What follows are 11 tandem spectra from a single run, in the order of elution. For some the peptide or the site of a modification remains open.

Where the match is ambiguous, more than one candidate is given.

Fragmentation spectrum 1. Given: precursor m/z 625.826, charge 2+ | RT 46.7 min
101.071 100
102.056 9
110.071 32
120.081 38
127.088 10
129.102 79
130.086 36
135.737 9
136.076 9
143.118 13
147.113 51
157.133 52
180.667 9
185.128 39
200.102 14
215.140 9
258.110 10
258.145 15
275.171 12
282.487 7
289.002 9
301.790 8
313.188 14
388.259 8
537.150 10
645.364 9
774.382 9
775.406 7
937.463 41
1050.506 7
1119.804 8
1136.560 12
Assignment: IAQYEQELQK as its M+1 isotope
Conf.: very high, 99%
Monoisotopic mass: 1248.6350 Da
Cleavages seen: 7 of 9
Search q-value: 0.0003
Order taken from the database: Y4-E5, Q6-E7
Fragment annotation: 101.071 imm(Q), 129.102 y1-H2O, 157.133 a2, 147.113 y1, 937.463 y7, 185.128 b2, 130.086 y1-NH3, 258.145 y2-NH3, 313.188 b3, 200.102 internal-AQ, 1136.560 y9, 275.171 y2, 258.110 internal-EQ, 136.076 imm(Y), 102.056 imm(E), 645.364 y5, 388.259 y3

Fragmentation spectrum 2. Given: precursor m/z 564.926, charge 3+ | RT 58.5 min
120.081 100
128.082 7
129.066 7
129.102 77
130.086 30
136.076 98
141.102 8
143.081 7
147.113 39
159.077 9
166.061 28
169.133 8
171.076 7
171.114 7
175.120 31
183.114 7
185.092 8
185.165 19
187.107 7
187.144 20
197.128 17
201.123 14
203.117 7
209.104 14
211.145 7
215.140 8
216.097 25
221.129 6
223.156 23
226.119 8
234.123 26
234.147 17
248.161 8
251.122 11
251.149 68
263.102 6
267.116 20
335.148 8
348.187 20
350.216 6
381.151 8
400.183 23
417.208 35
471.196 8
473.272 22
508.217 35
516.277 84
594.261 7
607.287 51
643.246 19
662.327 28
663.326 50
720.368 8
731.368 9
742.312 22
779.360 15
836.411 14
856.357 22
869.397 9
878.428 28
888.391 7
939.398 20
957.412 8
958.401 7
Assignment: unassigned

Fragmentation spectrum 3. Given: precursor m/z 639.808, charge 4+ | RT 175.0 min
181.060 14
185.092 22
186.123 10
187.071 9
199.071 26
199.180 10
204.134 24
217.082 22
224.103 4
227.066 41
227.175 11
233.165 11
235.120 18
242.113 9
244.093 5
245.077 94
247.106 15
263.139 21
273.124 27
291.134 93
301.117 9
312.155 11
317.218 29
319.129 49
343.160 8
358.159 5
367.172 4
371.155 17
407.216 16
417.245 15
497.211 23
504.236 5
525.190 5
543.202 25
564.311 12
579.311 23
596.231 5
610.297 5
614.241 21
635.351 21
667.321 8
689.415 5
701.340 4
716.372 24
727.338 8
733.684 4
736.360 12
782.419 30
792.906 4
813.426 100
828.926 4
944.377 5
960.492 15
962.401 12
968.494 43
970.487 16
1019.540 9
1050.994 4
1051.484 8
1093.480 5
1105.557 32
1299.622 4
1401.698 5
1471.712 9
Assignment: EDIPSGEGDAIATGHHWFAFLER as its M+1 isotope
Conf.: very high, 99%
Monoisotopic mass: 2554.1877 Da
Cleavages seen: 12 of 22
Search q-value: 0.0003
Order taken from the database: E1-D2, S5-A10, A12-T13, G14-H15, L21-R23
Fragment annotation: 245.077 b2, 968.494 y7, 227.066 b2-H2O, 1105.557 y8, 782.419 y6, 543.202 internal-PSGEGD, 217.082 a2, 635.351 y5, 371.155 internal-PSGE, 417.245 y3, 736.360 y12++, 564.311 y4, 1471.712 y12, 242.113 internal-PSG, 244.093 internal-GEG, 358.159 b3, 1050.994 y19++, 224.103 internal-PSG-H2O, 792.906 y13++, 1299.622 y10, 367.172 internal-ATGH

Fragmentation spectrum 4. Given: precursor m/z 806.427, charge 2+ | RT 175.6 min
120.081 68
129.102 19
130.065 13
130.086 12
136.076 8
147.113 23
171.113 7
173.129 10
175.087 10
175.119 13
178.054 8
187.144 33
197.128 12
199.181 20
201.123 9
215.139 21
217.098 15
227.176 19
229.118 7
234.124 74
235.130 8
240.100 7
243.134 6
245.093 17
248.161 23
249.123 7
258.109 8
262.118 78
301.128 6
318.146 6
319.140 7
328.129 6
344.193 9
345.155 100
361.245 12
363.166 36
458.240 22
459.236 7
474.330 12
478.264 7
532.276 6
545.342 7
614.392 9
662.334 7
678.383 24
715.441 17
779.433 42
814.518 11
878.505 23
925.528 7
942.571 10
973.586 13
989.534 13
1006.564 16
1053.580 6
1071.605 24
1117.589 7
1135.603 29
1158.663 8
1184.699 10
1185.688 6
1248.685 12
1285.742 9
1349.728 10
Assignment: NFTIEQVTGM(+15.99)LLTK as its M+1 isotope
Conf.: very high, 99%
Monoisotopic mass: 1609.8385 Da
Cleavages seen: 11 of 13
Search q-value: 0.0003
Order taken from the database: N1-F2, G9-M10
Fragment annotation: 345.155 b3-H2O, 262.118 b2, 234.124 a2, 120.081 imm(F), 779.433 y7, 363.166 b3, 187.144 internal-TI-CO, 1135.603 y10, 1071.605 y10-CH4SO, 678.383 y6, 147.113 y1, 248.161 y2, 878.505 y8, 458.240 b4-H2O, 215.139 internal-TI, 199.181 internal-LL-CO, 227.176 internal-LL, 129.102 y1-H2O, 245.093 b2-NH3, 1006.564 y9, 989.534 y9-NH3, 474.330 y4, 361.245 y3, 1248.685 y11, 130.086 y1-NH3, 197.128 internal-TI-H2O, 173.129 internal-VT-CO, 1349.728 y12, 1285.742 y12-CH4SO, 201.123 internal-VT, 258.109 internal-EQ, 240.100 internal-EQ-H2O, 249.123 internal-FT, 1117.589 y10-H2O, 243.134 internal-IE, 318.146 internal-GM(+15.99)L

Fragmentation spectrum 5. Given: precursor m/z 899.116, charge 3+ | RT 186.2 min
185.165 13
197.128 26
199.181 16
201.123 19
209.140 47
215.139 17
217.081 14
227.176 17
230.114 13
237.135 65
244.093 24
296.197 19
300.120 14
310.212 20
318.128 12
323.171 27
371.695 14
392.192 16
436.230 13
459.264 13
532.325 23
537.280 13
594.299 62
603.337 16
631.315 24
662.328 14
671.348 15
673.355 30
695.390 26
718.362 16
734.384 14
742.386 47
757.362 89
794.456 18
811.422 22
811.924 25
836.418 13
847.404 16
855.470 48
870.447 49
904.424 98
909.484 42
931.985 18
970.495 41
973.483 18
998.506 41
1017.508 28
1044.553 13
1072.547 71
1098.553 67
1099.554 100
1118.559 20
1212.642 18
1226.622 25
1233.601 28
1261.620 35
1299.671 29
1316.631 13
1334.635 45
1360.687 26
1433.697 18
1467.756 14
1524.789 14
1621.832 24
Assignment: RAEISNAIDQYVTDTIGEDEDLVK as its M+1 isotope
Conf.: very high, 99%
Monoisotopic mass: 2693.3032 Da
Cleavages seen: 13 of 23
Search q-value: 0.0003
Order taken from the database: R1-N6, T13-D14, E20-K24
Fragment annotation: 1099.554 b10 13C, 904.424 y8, 1098.553 b10, 855.470 b8, 742.386 b7, 1334.635 y12, 970.495 b9, 1261.620 b11, 1017.508 y9, 1360.687 b12, 631.315 b11++, 1118.559 y10, 1433.697 y13, 603.337 y5, 847.404 y7, 718.362 y6, 671.348 b6, 371.695 b7++, 300.120 internal-TDT-H2O, 1316.631 y12-H2O, 318.128 internal-TDT

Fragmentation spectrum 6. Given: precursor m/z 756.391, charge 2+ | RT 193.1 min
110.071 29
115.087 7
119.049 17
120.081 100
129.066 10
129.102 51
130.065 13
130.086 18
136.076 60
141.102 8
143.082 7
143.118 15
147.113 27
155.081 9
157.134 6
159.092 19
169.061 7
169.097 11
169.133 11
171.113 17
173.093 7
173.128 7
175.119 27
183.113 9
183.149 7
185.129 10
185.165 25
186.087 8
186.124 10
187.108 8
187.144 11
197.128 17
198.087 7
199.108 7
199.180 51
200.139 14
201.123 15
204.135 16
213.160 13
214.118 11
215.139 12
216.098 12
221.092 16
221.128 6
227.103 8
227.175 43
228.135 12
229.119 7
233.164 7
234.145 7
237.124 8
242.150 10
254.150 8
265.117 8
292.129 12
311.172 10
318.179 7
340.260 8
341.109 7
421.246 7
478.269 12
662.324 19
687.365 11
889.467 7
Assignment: no peptide assigned

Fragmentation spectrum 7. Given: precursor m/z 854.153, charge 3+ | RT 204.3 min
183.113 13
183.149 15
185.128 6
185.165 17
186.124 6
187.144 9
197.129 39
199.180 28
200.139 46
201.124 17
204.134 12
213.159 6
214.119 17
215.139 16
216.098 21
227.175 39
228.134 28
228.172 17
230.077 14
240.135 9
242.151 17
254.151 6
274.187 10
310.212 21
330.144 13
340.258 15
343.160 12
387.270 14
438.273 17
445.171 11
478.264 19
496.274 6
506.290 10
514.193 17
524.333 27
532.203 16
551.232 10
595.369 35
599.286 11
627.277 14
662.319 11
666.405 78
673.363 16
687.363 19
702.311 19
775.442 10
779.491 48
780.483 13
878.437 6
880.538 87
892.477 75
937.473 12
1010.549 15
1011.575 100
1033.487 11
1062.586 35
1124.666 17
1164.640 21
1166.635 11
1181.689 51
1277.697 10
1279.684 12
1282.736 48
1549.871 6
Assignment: KVPVLQSNSGPGLTGLMTIAAHLVR as its M+1 isotope
Conf.: very high, 99%
Monoisotopic mass: 2558.4367 Da
Cleavages seen: 14 of 24
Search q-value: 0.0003
Order taken from the database: K1-V2, P3-G10, P11-G12, V24-R25
Fragment annotation: 1011.575 y9, 880.538 y8, 666.405 y6, 1181.689 y11, 779.491 y7, 1282.736 y12, 197.129 internal-VP, 595.369 y5, 524.333 y4, 216.098 internal-QS, 310.212 internal-PVL, 1164.640 b12, 1124.666 y10, 242.151 internal-LQ, 438.273 internal-PVLQ, 228.172 b2, 185.165 internal-VL-CO, 215.139 internal-LT, 1010.549 b10, 387.270 y3, 204.134 b4-NH3++, 1166.635 y23++, 1277.697 b13, 274.187 y2, 775.442 y15++, 506.290 y9++, 187.144 internal-LT-CO, 185.128 internal-IA, 1549.871 y15, 213.159 internal-VL, 254.151 y4-NH3++

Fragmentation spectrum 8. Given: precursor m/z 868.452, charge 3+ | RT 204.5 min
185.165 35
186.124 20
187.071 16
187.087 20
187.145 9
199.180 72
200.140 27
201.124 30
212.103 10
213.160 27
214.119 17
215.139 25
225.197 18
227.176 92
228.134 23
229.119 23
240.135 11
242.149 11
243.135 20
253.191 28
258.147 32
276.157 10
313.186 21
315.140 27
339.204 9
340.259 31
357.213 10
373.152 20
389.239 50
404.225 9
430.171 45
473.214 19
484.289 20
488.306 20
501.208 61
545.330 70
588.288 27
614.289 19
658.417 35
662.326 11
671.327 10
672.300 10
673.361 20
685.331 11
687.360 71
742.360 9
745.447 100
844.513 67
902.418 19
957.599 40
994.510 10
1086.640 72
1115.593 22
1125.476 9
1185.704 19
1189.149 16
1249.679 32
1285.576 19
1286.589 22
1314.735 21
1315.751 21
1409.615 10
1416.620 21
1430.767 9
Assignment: DAWGAIAENDKNMVELVSLGVLEK as its M+2 isotope
Conf.: very high, 99%
Monoisotopic mass: 2600.3156 Da
Cleavages seen: 17 of 23
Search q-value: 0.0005
Order taken from the database: D1-A2, E8-N12, E23-K24
Fragment annotation: 745.447 y7, 1086.640 y10, 545.330 y5, 844.513 y8, 501.208 b5, 389.239 y3, 430.171 b4, 957.599 y9, 185.165 internal-LV-CO, 658.417 y6, 258.147 y2-H2O, 201.124 internal-SL, 213.160 internal-LV, 215.139 internal-EL-CO, 229.119 internal-VE, 1286.589 b12 13C, 313.186 internal-GAIA, 1416.620 b13, 488.306 y4, 243.135 internal-EL, 373.152 b3, 1185.704 y11, 614.289 b6, 473.214 a5, 1285.576 b12, 187.071 b2, 685.331 b7, 242.149 internal-GAI, 357.213 internal-VSLG, 276.157 y2, 994.510 y18++

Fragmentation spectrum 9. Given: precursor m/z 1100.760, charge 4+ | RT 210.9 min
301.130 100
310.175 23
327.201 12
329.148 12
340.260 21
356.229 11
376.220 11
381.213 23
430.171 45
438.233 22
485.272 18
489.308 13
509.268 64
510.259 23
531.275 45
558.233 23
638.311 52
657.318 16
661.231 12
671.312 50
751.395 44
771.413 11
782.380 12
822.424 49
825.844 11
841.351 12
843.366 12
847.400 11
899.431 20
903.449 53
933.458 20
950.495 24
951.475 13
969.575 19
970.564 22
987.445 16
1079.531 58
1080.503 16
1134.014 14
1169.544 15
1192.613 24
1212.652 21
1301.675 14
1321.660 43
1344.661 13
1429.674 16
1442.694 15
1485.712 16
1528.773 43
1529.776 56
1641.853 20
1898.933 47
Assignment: VTLSSTDC(+57.02)YIVHEIYNGENAQDQFEYELEQALEAQYK as its M+2 isotope
Conf.: moderate, 80%
Not ruled out: VTLSSTDC(+57.02)YIVHEIYN(+0.98)GENAQDQFEYELEQALEAQYK as its M+1 isotope [very low, 5%]
Fragment annotation for the first candidate: 509.268 y4, 1079.531 y9, 638.311 y5, 822.424 y7, 751.395 y6, 1321.660 y11, 1192.613 y10, 950.495 y8, 310.175 y2, 438.233 y3, 933.458 y8-NH3, 1134.014 b20++, 376.220 internal-YIV

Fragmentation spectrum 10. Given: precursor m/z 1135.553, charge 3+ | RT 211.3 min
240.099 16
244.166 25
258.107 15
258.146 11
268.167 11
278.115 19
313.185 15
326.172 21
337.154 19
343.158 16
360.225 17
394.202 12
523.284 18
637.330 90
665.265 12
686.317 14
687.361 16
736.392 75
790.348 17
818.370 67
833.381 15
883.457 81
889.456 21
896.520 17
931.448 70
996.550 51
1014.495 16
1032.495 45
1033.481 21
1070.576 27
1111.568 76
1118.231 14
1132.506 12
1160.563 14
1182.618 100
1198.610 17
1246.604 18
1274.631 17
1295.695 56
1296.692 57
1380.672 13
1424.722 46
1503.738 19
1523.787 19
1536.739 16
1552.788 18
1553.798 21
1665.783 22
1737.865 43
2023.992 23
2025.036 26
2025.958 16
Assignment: KAEM(+15.99)ENVLTQLDNYGQQELADLFVNYNVK as its M+2 isotope
Conf.: high, 85%
Not ruled out: KAEM(+15.99)ENVLTQLDN(+0.98)YGQQELADLFVNYNVK as its M+1 isotope [very low, 10%]
Monoisotopic mass: 3401.6449 Da
Cleavages seen: 16 of 28
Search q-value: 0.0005
Order taken from the database: K1-V7, L11-Y14, G15-Q16, N27-K29
Fragment annotation for the first candidate: 1182.618 y10, 637.330 y5, 883.457 y7, 1111.568 y9, 736.392 y6, 931.448 b8, 818.370 b7, 1296.692 y11 13C, 1295.695 y11, 996.550 y8, 1424.722 y12, 1032.495 b9, 1737.865 y15, 1665.783 b14, 1553.798 y13 13C, 523.284 y4, 1552.788 y13, 360.225 y3, 343.158 internal-ENV, 1014.495 b9-H2O, 258.107 internal-QE, 833.381 b14++, 1160.563 b10, 686.317 b12-NH3++

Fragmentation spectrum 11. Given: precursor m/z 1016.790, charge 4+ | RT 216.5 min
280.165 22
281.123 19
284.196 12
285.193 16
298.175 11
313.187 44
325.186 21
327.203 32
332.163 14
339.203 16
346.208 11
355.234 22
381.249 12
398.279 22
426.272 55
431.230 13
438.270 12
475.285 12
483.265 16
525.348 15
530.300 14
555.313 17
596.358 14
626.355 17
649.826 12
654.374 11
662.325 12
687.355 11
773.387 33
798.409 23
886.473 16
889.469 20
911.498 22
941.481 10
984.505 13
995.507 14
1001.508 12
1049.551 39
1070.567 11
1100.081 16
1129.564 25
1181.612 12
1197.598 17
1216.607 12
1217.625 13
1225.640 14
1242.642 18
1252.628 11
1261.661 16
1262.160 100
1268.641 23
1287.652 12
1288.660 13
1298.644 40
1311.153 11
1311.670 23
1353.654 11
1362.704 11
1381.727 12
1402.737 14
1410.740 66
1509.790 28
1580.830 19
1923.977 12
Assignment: M(+15.99)IAVVNEIDQIPSLPNLTPLFITIDPERDNQEAIAR as its M+2 isotope
Conf.: high, 90%
Monoisotopic mass: 4061.1143 Da
Cleavages seen: 13 of 35
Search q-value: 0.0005
Order taken from the database: M1-A3, N6-E7, P12-L14, P15-L17, P19-D25, P26-Q31, E32-R36
Fragment annotation: 1262.160 y22++, 1410.740 y25++, 313.187 internal-VVN, 1298.644 y11, 1049.551 y18++, 773.387 b7, 1129.564 b10, 280.165 y5++, 325.186 internal-LPN, 1242.642 b11, 339.203 internal-QIP, 1100.081 y19++, 886.473 b8, 332.163 b3, 530.300 b5, 431.230 b4, 1001.508 b9, 284.196 internal-IAV, 649.826 y11++, 438.270 internal-LPNL, 298.175 internal-IPS

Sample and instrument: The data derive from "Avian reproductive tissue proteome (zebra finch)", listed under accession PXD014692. Material from Taeniopygia guttata was analysed. Digestion was done with trypsin. Spectra were acquired by HCD fragmentation; the instrument was Q Exactive.